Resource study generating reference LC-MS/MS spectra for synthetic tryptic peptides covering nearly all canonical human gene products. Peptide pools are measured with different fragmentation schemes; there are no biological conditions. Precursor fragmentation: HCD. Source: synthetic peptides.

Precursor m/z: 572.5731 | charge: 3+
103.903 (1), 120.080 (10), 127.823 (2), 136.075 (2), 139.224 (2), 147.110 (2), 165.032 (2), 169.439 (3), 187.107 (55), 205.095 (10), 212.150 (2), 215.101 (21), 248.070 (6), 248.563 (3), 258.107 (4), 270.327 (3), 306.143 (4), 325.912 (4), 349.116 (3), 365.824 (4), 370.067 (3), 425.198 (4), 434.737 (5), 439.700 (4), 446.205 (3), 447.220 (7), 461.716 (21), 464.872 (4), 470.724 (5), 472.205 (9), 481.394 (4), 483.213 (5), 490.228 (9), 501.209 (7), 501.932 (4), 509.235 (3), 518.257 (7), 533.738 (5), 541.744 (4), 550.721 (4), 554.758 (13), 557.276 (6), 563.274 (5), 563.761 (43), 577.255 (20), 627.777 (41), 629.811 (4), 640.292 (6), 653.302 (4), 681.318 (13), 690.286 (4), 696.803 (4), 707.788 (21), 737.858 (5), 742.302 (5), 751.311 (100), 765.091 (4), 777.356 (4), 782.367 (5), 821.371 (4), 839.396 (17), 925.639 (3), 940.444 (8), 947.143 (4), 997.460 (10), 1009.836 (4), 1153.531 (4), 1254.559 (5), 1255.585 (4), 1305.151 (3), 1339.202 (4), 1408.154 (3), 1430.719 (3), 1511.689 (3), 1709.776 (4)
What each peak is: {"y5": 640.292, "y6 +H": 777.356, "y7++ +T": 439.700, "y8++ +S": 483.213, "y9++ +T": 533.738, "y10++ +S": 577.255, "y11 +T": 1254.559, "y11++": 627.777, "y12++ +C(+57.02)": 707.788, "y13++ +S": 751.311, "y13+++": 501.209, "b2 +DV": 215.101, "y13-H2O++": 742.302, "a2": 187.107, "int(SC(+57.02))": 248.070, "int(SC(+57.02)T)": 349.116, "immonium F": 120.080}
Peptide matches:
#1 DVSC(+57.02)TSTSTHFC(+57.02)ASR (0.99)
PTMs: carbamidomethylation on C4 and carbamidomethylation on C12 | Chemical formula: C67H106N22O27S2 | Monoisotopic mass: 1714.7039 Da | Cleavages seen: 9 of 14